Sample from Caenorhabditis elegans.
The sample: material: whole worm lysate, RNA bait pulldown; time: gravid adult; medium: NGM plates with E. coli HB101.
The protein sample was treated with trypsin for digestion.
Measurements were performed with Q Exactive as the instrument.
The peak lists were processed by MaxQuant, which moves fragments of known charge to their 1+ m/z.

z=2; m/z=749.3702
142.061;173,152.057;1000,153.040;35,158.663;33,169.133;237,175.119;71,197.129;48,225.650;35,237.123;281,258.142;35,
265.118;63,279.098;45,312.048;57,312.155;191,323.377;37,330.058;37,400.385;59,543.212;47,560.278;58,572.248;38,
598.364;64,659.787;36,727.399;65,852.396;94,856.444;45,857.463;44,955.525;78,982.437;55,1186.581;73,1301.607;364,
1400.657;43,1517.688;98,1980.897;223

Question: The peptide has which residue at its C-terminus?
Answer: Arginine, symbol R.

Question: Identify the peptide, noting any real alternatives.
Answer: PVDAC[Carbamidomethyl]VEEPQVVR
Estimated confidence: secure

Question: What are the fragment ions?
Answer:
169.13  a2+
175.12  y1+
197.13  b2+
312.16  b3+
543.21  b5+
598.36  y5+
727.40  y6+
856.44  y7+
955.53  y8+
1186.58  y10+
1301.61  y11+
1400.66  y12+

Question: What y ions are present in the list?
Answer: y1, y5, y6, y7, y8, y10, y11 and y12.

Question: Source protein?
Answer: Atypical kinase coq-8, mitochondrial (coq-8, Q18486), residues 551 to 563.

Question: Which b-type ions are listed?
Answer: b2, b3 and b5.

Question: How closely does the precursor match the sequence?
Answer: Error -2.3 ppm vs. calculated m/z 749.3719.